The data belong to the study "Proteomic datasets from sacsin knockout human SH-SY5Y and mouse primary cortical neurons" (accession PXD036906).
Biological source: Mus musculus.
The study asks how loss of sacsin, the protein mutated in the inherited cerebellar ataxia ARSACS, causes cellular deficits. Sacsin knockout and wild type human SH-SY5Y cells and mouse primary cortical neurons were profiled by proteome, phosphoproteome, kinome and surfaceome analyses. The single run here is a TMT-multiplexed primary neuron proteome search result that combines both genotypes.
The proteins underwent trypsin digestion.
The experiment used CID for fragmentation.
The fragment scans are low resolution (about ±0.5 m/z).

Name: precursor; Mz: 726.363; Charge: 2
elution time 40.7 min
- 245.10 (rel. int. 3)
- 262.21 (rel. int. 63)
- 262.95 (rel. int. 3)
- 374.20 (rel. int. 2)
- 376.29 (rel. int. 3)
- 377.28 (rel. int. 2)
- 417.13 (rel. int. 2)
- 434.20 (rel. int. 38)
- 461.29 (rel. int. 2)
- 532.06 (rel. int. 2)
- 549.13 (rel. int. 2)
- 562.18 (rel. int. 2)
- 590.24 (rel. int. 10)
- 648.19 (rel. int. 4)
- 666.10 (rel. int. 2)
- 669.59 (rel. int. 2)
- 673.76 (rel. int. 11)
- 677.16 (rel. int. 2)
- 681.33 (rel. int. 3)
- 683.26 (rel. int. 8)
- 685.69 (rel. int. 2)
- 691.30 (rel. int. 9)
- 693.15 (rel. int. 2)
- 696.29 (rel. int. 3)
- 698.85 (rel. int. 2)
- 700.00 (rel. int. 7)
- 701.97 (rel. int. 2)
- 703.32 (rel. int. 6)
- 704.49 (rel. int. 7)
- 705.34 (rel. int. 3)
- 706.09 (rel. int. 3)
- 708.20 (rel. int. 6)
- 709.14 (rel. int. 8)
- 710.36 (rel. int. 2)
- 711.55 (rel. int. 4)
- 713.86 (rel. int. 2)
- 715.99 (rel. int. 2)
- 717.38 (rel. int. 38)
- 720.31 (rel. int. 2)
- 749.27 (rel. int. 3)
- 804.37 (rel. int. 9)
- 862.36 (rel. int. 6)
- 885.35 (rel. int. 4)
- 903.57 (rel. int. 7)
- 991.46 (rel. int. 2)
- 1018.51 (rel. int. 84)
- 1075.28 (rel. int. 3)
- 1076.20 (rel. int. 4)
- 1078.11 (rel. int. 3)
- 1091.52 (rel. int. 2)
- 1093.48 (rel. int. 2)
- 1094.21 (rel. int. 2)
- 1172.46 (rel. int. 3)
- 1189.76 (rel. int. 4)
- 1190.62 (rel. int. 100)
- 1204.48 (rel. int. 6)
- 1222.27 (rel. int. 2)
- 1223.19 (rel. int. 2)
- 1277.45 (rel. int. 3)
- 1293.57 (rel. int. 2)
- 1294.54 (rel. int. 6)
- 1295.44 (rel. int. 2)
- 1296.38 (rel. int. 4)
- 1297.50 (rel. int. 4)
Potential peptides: {"[TMT6plex]-GSSELTVDGDSR": 0.99}
Bond coverage: 8 of 11 | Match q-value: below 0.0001 | From protein: Transcriptional repressor p66 alpha (Gatad2a, Q8CHY6) | Location: 34-45 | Organism: Mus musculus | Measured neutral mass: 1450.711 Da | Residues the ladder does not order: G1-S2, S3-E4, G9-D10
Labelled peaks:
1190.62 → b10
1018.51 → b8
262.21 → y2
434.20 → y4
717.38 → prec-H2O++
590.24 → b4
804.37 → b6
903.57 → b7
862.36 → y8
703.32 → b5
648.19 → y6
245.10 → y2-NH3
1277.45 → b11
749.27 → y7
1172.46 → b10-H2O
374.20 → b2